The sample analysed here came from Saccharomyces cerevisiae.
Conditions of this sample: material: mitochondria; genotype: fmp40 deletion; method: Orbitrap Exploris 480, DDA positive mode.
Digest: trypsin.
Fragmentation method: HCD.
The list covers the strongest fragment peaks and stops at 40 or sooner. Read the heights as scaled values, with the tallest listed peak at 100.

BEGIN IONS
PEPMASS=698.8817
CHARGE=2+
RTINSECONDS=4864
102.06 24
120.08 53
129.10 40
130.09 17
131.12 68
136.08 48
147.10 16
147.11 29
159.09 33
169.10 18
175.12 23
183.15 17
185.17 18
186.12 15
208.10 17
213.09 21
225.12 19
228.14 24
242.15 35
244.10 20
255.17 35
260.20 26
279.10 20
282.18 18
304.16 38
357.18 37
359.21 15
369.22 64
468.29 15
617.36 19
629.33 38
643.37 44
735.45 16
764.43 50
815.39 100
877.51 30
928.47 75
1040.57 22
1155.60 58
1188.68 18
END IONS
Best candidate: LQDYIFEDILK (90%)
Calculated mass: 1395.7286 Da | Backbone bonds with an ion: 7 of 10 | Species: Saccharomyces cerevisiae | Neutral mass: 1395.749 Da | Stretches of unproven order: L1-Q2, E7-I9
Assigned peaks: 1155.60 [y9+]; 120.08 [F immonium]; 764.43 [y6+]; 136.08 [Y immonium]; 129.10 [y1-H2O+]; 357.18 [b3+]; 242.15 [b2+]; 877.51 [y7+]; 147.11 [y1+]; 260.20 [y2+]; 102.06 [E immonium]; 1040.57 [y8+]; 225.12 [b2-NH3+]; 617.36 [y5+]; 130.09 [y1-NH3+]